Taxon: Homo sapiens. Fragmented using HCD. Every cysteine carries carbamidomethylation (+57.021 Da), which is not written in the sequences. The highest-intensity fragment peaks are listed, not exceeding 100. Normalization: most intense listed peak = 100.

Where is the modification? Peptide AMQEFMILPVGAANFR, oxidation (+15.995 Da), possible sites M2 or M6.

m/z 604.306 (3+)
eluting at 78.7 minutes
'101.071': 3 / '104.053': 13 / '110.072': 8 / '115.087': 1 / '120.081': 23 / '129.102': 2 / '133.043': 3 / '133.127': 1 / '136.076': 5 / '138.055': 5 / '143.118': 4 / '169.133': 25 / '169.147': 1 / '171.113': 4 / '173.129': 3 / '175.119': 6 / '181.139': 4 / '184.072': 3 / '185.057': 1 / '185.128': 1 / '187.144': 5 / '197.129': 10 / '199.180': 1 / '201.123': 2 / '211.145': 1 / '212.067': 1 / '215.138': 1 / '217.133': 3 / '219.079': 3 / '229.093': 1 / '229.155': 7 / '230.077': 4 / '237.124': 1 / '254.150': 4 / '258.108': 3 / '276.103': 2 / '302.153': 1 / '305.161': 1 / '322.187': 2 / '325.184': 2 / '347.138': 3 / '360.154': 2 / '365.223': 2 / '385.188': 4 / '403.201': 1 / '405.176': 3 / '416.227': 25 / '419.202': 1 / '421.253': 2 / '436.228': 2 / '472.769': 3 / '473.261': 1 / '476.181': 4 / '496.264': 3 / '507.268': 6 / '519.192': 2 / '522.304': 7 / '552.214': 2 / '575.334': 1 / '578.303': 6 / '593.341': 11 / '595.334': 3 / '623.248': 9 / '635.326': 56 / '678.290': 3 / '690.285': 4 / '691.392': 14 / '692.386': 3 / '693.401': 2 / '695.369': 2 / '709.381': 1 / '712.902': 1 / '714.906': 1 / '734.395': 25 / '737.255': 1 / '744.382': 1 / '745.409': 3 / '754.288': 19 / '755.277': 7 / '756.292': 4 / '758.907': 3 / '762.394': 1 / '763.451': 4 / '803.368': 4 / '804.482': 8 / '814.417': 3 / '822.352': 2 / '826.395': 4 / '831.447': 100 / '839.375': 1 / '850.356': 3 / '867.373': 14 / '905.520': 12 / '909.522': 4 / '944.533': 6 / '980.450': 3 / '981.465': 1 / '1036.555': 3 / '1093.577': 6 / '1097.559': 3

For b3 at 347.138, b4 at 476.181 and b5 at 623.248, M2 gives a match and placement on M6 gives none. It is on M2, making the peptide AM[Oxidation]QEFMILPVGAANFR.

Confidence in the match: firm
Peak identities: 175.119 = y1, 322.187 = y2, 436.228 = y3, 507.268 = y4, 578.303 = y5, 635.326 = y6, 734.395 = y7, 831.447 = y8, 416.227 = y8++, 944.533 = y9, 472.769 = y9++, 219.079 = b2, 347.138 = b3, 476.181 = b4, 623.248 = b5, 754.288 = b6, 867.373 = b7, 980.450 = b8, 305.161 = y2-NH3, 419.202 = y3-NH3, 814.417 = y8-NH3, 737.255 = b6-NH3, 839.375 = a7, 169.133 = internal-PV-CO, 197.129 = internal-PV, 211.145 = internal-LP, 254.150 = internal-PVG, 258.108 = internal-QE, 276.103 = internal-M[Oxidation]Q, 325.184 = internal-PVGA, 405.176 = internal-QEF, 552.214 = internal-M[Oxidation]QEF, 101.071 = immonium Q, 104.053 = immonium M, 120.081 = immonium F